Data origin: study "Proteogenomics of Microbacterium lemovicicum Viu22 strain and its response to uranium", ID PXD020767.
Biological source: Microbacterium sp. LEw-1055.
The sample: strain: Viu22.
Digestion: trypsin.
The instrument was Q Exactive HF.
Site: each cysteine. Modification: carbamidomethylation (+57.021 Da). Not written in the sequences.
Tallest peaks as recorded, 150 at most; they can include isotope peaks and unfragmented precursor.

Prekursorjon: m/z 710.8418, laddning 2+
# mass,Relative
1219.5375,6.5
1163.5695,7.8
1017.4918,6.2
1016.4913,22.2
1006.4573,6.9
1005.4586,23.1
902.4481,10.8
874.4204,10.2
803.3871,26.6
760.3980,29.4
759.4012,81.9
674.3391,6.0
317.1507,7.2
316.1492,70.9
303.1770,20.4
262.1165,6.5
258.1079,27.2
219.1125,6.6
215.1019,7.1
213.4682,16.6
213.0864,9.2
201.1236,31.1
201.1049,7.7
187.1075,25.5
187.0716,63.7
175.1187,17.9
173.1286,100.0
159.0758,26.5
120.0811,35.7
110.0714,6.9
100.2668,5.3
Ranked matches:
1) DAAFNVEELEQR: 0.99
PTMs: none | Share of listed intensity explained: 37% | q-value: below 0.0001 | Order not fixed by the main ion series: D1-A2, E8-E10
Peak annotations: 187.0716 (b2), 120.0811 (immonium F), 258.1079 (b3), 803.3871 (y6), 159.0758 (a2), 1016.4913 (y8), 303.1770 (y2), 175.1187 (y1), 902.4481 (y7), 1163.5695 (y9), 1017.4918 (y8 iso1), 674.3391 (y5)
Probable co-eluting peptide: SIDVMDPTSELGR, charge 2, m/z 710.34; its peaks: 201.1236 (b2), 316.1492 (b3), 759.4012 (y7), 874.4204 (y8), 1005.4586 (y9)